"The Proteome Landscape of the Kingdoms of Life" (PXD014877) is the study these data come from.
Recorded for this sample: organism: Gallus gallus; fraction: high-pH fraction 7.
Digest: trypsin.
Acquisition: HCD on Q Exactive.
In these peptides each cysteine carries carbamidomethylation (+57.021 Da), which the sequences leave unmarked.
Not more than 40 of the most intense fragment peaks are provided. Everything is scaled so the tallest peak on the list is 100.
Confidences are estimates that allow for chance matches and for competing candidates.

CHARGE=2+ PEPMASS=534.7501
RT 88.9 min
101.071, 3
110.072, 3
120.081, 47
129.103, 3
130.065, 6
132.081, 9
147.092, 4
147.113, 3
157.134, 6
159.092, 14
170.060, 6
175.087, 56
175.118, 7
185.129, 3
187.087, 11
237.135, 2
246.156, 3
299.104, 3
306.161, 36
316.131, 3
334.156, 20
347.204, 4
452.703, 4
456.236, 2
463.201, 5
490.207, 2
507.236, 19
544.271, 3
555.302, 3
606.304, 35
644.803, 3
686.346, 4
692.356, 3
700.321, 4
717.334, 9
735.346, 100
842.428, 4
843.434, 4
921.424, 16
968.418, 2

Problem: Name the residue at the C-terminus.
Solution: That is arginine (R).

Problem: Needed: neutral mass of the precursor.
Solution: 1067.486 Da. Working: subtract the proton mass 1.00728 from the m/z, then multiply by 2.

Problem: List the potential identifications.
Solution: FWEVCTAR [0.99]

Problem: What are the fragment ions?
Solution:
imm(F) 120.081
imm(W) 159.092
y(1) 175.118
y(2) 246.156
a(2) 306.161
internal WE 316.131
b(2) 334.156
y(3) 347.204
y(7)-NH3++ 452.703
b(3) 463.201
y(4)-NH3 490.207
y(4) 507.236
y(5) 606.304
y(6)-H2O 717.334
y(6) 735.346
y(7) 921.424

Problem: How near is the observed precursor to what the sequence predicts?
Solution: Calculated m/z 534.7502 implies an error of -0.2 ppm.

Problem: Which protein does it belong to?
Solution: Ribosome biogenesis protein BOP1 (BOP1, A0A8V0XXH1, Gallus gallus), residues 519 to 526.

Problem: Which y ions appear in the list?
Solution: y1, y2, y3, y4, y5, y6 and y7.